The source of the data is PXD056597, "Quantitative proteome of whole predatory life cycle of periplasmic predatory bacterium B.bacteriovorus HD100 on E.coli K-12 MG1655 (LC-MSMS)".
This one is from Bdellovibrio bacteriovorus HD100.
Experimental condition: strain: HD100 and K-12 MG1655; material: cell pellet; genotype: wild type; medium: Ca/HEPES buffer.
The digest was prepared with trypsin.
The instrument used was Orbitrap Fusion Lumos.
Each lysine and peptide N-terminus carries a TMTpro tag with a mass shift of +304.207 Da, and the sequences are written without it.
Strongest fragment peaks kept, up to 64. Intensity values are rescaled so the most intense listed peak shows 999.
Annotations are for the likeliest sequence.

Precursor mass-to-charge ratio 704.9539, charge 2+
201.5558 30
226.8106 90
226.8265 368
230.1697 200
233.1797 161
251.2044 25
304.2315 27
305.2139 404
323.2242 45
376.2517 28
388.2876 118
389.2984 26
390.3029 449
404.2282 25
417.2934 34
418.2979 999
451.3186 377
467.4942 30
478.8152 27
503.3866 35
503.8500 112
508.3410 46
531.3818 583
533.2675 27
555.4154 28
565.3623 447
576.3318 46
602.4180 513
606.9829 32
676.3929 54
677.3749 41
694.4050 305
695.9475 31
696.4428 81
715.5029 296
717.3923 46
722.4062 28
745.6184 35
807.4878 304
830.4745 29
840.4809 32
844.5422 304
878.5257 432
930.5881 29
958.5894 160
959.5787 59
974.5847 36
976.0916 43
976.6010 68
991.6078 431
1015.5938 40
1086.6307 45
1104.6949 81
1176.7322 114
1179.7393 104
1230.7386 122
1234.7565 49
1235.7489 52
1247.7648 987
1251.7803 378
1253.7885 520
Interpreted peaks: 305.21 = cleaved tag; 390.30 = a1; 418.30 = b1; 451.32 = y1; 503.39 = a2; 531.38 = b2; 565.36 = y2; 602.42 = b3; 676.39 = y3-H2O; 677.37 = y3-NH3; 694.41 = y3; 695.95 = precursor-H2O++; 696.44 = precursor-NH3++; 715.50 = b4; 807.49 = y4; 844.54 = b5; 878.53 = y5; 930.59 = a6; 958.59 = b6; 974.58 = y6-NH3; 991.61 = y6
Best candidate: IIALENK 80%; alternatively LLAIENK 20%
Observed mass: 1407.893 Da